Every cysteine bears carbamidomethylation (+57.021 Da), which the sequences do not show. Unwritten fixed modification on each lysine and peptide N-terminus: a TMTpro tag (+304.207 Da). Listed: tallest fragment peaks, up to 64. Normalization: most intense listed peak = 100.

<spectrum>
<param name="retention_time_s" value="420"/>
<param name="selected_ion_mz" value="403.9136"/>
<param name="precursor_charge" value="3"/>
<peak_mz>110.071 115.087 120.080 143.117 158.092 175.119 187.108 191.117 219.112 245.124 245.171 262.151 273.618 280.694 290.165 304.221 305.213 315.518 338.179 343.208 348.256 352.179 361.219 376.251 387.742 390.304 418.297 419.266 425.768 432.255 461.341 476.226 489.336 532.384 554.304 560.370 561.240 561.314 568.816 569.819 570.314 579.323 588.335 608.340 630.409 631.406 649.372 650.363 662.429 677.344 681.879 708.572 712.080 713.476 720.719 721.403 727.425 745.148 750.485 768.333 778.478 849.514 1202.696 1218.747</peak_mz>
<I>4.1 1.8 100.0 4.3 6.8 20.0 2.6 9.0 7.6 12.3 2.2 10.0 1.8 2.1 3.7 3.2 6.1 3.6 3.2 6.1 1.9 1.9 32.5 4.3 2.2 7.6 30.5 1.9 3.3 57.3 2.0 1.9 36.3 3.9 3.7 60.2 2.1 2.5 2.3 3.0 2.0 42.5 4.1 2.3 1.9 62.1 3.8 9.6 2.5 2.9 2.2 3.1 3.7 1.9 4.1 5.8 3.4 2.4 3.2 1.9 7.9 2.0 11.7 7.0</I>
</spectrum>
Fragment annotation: 175.12 -> y1 | 262.15 -> y2 | 361.22 -> y3 | 432.26 -> y4 | 579.32 -> y5 | 290.17 -> y5++ | 650.36 -> y6 | 721.40 -> y7 | 418.30 -> b1 | 489.34 -> b2 | 560.37 -> b3 | 631.41 -> b4 | 778.48 -> b5 | 849.51 -> b6 | 158.09 -> y1-NH3 | 245.12 -> y2-NH3 | 343.21 -> y3-H2O | 561.31 -> y5-H2O | 390.30 -> a1 | 461.34 -> a2 | 532.38 -> a3 | 750.49 -> a5 | 187.11 -> VS internal | 191.12 -> AF-CO internal | 219.11 -> AF internal | 120.08 -> Imm-F | 305.21 -> intact tag
Candidates, best first:
  LAAAFAVSR | 0.99
Mods: only the fixed ones; Elemental formula: C49[13C]7H93N13[15N]2O14; Calculated mass: 1208.7202 Da; Precursor error: -1.0 ppm; Matched intensity: 83%; From protein: Trifunctional enzyme subunit beta, mitochondrial (HADHB, P55084); Protein positions: 230-238; Measured neutral mass: 1208.719 Da

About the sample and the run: Origin (species): Homo sapiens. Sample details: run type: fraction series; material: spinal cord tissue; extract: high-pH reversed-phase peptide fraction; fraction: 23. Protease: trypsin. The peptide ions were fragmented by HCD; the mass spectrometer was Orbitrap Astral.